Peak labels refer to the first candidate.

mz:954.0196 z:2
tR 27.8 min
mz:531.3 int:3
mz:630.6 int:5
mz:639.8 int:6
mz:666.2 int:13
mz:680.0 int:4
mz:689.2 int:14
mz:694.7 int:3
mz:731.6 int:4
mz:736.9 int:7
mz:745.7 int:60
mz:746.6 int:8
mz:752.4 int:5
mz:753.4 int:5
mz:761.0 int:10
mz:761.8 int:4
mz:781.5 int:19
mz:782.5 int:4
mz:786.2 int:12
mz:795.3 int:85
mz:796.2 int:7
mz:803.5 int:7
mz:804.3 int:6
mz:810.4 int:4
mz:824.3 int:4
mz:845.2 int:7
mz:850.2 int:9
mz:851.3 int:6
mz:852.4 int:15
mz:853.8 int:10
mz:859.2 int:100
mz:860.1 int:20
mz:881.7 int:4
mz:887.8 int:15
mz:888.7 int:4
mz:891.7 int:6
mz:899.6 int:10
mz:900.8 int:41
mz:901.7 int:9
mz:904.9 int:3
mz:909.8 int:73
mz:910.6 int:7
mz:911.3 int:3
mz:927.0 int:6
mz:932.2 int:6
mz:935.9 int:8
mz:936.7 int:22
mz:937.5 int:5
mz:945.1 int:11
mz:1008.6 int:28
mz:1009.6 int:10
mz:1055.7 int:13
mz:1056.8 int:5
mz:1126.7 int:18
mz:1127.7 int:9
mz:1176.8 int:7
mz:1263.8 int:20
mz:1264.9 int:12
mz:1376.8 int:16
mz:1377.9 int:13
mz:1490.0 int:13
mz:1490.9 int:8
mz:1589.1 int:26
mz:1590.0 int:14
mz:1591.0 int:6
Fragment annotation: y6 (630.6); y7 (731.6); y9 (899.6); y10 (1055.7); y11 (1126.7); y12 (1263.8); y15++ (761.0); b8 (781.5); b9 (852.4); b10 (1008.6); b12 (1176.8); b15 (1490.0); b15++ (745.7); b16 (1589.1); b16++ (795.3); b17++ (859.2); b18++ (909.8); y9-H2O (881.7); b18-H2O++ (900.8); y13++ or b14++ (689.2); y13 or b14 (1376.8); precursor-H2O++ (945.1); b8 M+1 (782.5); b10 M+1 (1009.6); y10 M+1 (1056.8); y11 M+1 (1127.7); y12 M+1 (1264.9); b15 M+1 (1490.9); b16 M+1 (1590.0)
Likeliest peptide: VTADSGIHARPATVLVQTA (prob. 99%)
Modified residues: none
Error: -1.4 ppm
Matched intensity: 71%
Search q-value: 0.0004
Taxon: Bacillus subtilis
Precursor neutral mass: 1906.025 Da
Specificity: one end was not made by the enzyme
Residues the ladder does not order: V1-D4, S5-I7, P11-A12, V14-L15

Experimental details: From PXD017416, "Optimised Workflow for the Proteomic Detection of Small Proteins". Biological source: Bacillus subtilis subsp. subtilis str. 168. The sample: strain: 168 trp+; material: cells (intracellular proteins); extract: Lys-C digest; method: LTQ Orbitrap Elite, CID. The fragments were produced by CID. Fragment m/z values are accurate only to about 0.5.